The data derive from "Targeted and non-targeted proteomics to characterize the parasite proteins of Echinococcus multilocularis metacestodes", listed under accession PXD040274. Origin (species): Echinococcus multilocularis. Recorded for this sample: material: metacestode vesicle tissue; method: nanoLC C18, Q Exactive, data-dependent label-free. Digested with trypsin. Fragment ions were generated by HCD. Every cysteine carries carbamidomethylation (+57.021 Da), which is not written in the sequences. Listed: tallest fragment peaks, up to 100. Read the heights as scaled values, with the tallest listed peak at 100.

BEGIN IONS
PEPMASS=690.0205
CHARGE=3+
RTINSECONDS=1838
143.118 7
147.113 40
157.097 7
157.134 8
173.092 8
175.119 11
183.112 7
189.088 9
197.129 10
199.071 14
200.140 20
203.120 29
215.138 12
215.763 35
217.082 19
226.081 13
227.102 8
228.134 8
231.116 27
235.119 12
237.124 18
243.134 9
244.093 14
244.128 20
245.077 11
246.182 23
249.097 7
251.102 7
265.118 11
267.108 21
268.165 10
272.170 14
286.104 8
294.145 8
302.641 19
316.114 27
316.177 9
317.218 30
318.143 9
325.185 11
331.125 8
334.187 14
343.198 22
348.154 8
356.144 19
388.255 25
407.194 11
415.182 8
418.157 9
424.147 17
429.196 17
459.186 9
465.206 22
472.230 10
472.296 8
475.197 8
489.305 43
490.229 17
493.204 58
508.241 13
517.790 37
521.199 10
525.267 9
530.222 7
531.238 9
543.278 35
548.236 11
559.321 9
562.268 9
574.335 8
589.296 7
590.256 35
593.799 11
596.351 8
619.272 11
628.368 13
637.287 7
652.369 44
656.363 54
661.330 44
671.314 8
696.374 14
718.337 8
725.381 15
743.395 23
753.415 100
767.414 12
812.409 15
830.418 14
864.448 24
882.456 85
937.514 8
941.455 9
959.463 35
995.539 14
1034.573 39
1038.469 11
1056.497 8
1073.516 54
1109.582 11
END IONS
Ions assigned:
147.113 → y1 +K
246.182 → y2 +V
317.218 → y3 +A
388.255 → y4 +A
489.305 → y5 +T
652.369 → y6 +Y
753.415 → y7 +T
882.456 → y8 +E
995.539 → y9 +L
1109.582 → y10 +N
343.198 → b3 +KVD
543.278 → b5 +EA
656.363 → b6 +L
743.395 → b7 +S
830.418 → b8 +S
959.463 → b9 +E
1073.516 → b10 +N
593.799 → b11²⁺ +L
864.448 → y8-H2O
325.185 → b3-H2O
525.267 → b5-H2O
725.381 → b7-H2O
812.409 → b8-H2O
941.455 → b9-H2O
1056.497 → b10-NH3
628.368 → a6
173.092 → int(TA)
189.088 → int(SE-CO)
199.071 → int(SE-H2O)
200.140 → int(NL-CO)
215.138 → int(LE-CO)
217.082 → int(SE)
226.081 → int(EN-H2O)
228.134 → int(NL)
237.124 → int(TY-CO)
243.134 → int(LE)
244.093 → int(EN)
244.128 → int(TAA)
245.077 → int(DE)
265.118 → int(TY)
316.114 → int(DEA)
331.125 → int(SEN)
407.194 → int(YTAA)
415.182 → int(VDEA)
418.157 → int(SSEN)
429.196 → int(DEAL)
Proposed peptide: KVDEALSSENLETYTAAVK [near certain, 98%]
Modified residues: none
Formula: C89H146N22O34
From protein: N ethylmaleimide sensitive factor attachment (EmuJ_000906800, A0A068YA79)
Organism: Echinococcus multilocularis